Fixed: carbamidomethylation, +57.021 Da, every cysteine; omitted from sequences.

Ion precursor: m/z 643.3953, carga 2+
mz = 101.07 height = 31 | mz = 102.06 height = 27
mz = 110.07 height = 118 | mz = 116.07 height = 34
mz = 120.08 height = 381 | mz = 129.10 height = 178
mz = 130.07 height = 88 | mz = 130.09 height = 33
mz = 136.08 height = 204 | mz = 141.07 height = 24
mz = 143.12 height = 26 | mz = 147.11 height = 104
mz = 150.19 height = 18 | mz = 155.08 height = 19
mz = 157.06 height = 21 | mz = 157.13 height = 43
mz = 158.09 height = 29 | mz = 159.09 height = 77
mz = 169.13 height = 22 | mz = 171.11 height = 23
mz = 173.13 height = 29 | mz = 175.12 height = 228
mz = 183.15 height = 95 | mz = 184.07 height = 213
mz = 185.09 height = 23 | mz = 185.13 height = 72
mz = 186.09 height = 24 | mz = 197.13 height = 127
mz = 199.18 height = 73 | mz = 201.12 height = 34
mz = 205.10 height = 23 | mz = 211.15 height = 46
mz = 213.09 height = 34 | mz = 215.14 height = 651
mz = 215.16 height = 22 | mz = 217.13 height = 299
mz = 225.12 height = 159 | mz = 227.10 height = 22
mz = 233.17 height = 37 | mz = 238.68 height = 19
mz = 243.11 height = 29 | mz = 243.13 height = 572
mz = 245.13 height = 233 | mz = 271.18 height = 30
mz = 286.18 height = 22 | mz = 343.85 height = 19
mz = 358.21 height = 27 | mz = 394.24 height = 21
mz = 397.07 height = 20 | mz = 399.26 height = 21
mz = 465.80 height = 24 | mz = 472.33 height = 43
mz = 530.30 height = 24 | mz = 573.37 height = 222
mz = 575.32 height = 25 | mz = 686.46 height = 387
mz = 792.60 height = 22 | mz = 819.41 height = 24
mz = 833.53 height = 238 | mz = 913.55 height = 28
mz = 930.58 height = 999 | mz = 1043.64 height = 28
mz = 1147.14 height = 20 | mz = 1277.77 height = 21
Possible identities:
#1 ELIPFLTALLR 99%
PTMs: none | Molecular formula: C62H104N14O15 | Precursor error: -3.5 ppm | Share of listed intensity explained: 72% | From protein: DUF3074 domain-containing protein (NCU02700, Q7SH29) | Residues the ladder does not order: E1-L2, A8-L10
Peak annotations:
mz = 101.07 height = 31 annotation = n/a | mz = 102.06 height = 27 annotation = a1
mz = 110.07 height = 118 annotation = n/a | mz = 116.07 height = 34 annotation = n/a
mz = 120.08 height = 381 annotation = Imm-F | mz = 129.10 height = 178 annotation = n/a
mz = 130.07 height = 88 annotation = n/a | mz = 130.09 height = 33 annotation = n/a
mz = 136.08 height = 204 annotation = n/a | mz = 141.07 height = 24 annotation = n/a
mz = 143.12 height = 26 annotation = n/a | mz = 147.11 height = 104 annotation = n/a
mz = 150.19 height = 18 annotation = n/a | mz = 155.08 height = 19 annotation = n/a
mz = 157.06 height = 21 annotation = n/a | mz = 157.13 height = 43 annotation = int. AL-CO
mz = 158.09 height = 29 annotation = y1-NH3 | mz = 159.09 height = 77 annotation = n/a
mz = 169.13 height = 22 annotation = n/a | mz = 171.11 height = 23 annotation = n/a
mz = 173.13 height = 29 annotation = n/a | mz = 175.12 height = 228 annotation = y1
mz = 183.15 height = 95 annotation = int. IP-CO | mz = 184.07 height = 213 annotation = n/a
mz = 185.09 height = 23 annotation = n/a | mz = 185.13 height = 72 annotation = int. AL
mz = 186.09 height = 24 annotation = n/a | mz = 197.13 height = 127 annotation = n/a
mz = 199.18 height = 73 annotation = n/a | mz = 201.12 height = 34 annotation = n/a
mz = 205.10 height = 23 annotation = n/a | mz = 211.15 height = 46 annotation = int. IP
mz = 213.09 height = 34 annotation = n/a | mz = 215.14 height = 651 annotation = a2
mz = 215.16 height = 22 annotation = n/a | mz = 217.13 height = 299 annotation = int. PF-CO
mz = 225.12 height = 159 annotation = b2-H2O | mz = 227.10 height = 22 annotation = n/a
mz = 233.17 height = 37 annotation = n/a | mz = 238.68 height = 19 annotation = n/a
mz = 243.11 height = 29 annotation = n/a | mz = 243.13 height = 572 annotation = b2
mz = 245.13 height = 233 annotation = int. PF | mz = 271.18 height = 30 annotation = y2-NH3
mz = 286.18 height = 22 annotation = int. LTA | mz = 343.85 height = 19 annotation = n/a
mz = 358.21 height = 27 annotation = int. IPF | mz = 394.24 height = 21 annotation = n/a
mz = 397.07 height = 20 annotation = n/a | mz = 399.26 height = 21 annotation = int. LTAL
mz = 465.80 height = 24 annotation = y8++ | mz = 472.33 height = 43 annotation = y4
mz = 530.30 height = 24 annotation = int. PFLTA | mz = 573.37 height = 222 annotation = y5
mz = 575.32 height = 25 annotation = n/a | mz = 686.46 height = 387 annotation = y6
mz = 792.60 height = 22 annotation = n/a | mz = 819.41 height = 24 annotation = n/a
mz = 833.53 height = 238 annotation = y7 | mz = 913.55 height = 28 annotation = y8-NH3
mz = 930.58 height = 999 annotation = y8 | mz = 1043.64 height = 28 annotation = n/a
mz = 1147.14 height = 20 annotation = n/a | mz = 1277.77 height = 21 annotation = n/a

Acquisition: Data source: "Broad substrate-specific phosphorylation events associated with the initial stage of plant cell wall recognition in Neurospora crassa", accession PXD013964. Taxonomy: Neurospora crassa. The sample: strain: FGSC 2489; genotype: wild type; medium: Vogel's salts, pre-grown on 2% sucrose; treatment: cellobiose; dose: 0.5%; time: 2 minute. Peptides were produced with trypsin as the protease. Spectra were acquired on Q Exactive.